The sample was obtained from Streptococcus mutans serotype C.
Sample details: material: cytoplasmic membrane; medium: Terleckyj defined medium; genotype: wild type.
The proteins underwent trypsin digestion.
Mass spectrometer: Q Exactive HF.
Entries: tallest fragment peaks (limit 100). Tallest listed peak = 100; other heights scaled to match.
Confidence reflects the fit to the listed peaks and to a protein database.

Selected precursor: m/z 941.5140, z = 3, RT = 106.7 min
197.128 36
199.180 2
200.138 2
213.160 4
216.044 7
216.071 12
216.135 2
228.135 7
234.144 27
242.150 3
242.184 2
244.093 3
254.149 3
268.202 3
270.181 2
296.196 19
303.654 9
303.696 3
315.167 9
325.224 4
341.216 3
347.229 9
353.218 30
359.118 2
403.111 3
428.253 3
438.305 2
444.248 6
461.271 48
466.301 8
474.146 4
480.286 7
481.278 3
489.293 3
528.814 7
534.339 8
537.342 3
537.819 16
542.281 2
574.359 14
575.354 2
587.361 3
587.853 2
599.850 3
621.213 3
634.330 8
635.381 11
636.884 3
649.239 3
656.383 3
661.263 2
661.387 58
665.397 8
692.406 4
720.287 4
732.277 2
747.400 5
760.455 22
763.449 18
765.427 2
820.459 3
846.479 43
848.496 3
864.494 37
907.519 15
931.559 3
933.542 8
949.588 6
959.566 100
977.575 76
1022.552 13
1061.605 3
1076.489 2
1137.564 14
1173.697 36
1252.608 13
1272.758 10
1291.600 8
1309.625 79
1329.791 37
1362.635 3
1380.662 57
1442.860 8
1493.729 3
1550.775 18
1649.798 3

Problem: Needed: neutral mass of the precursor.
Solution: The calculation (m/z − 1.00728) × 3 returns 2821.520 Da.

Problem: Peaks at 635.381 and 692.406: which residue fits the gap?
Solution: That is a gap of 57.025, so it matches glycine (G) (residue mass 57.021).

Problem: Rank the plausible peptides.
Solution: IVLAHTGATIPVVGIAGDDDFVSINLSK
Posterior probability: 99%
Also possible: none in contention

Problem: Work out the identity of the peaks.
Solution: 959.566 is b10-H2O | 1309.625 is y12 | 977.575 is b10 | 661.387 is y6 | 1380.662 is y13 | 461.271 is y4 | 846.479 is b9-H2O | 1329.791 is b14 | 864.494 is b9 | 1173.697 is b12 | 197.128 is int PV | 353.218 is int PVVG | 234.144 is y2 | 760.455 is y7 | 296.196 is int PVV | 763.449 is b8 | 1550.775 is y15 | 537.819 is b11^2 | 907.519 is y8 | 1137.564 is y10 | 574.359 is y5 | 1252.608 is y11 | 1022.552 is y9 | 635.381 is b6 | 1272.758 is b13 | 347.229 is y3 | 315.167 is int SIN | 534.339 is b5 | 1442.860 is b15 | 466.301 is int PVVGI | 1291.600 is y12-H2O | 665.397 is b14^2 | 528.814 is b11-H2O^2 | 480.286 is b10-H2O^2 | 228.135 is int IN | 444.248 is y4-NH3 | 949.588 is a10 | 213.160 is b2 | 692.406 is b7 | 587.361 is b12^2 | 537.342 is int PVVGIA | 1362.635 is y13-H2O | 1493.729 is y14 | 341.216 is int INL | 656.383 is b14-H2O^2 | 428.253 is int SINL | 242.150 is int GIA | 403.111 is int GDDD | 244.093 is int AGD | 636.884 is b13^2 | 489.293 is b10^2 | 270.181 is int VGI | 200.138 is int IN-CO | 359.118 is int AGDD | 216.135 is y2-H2O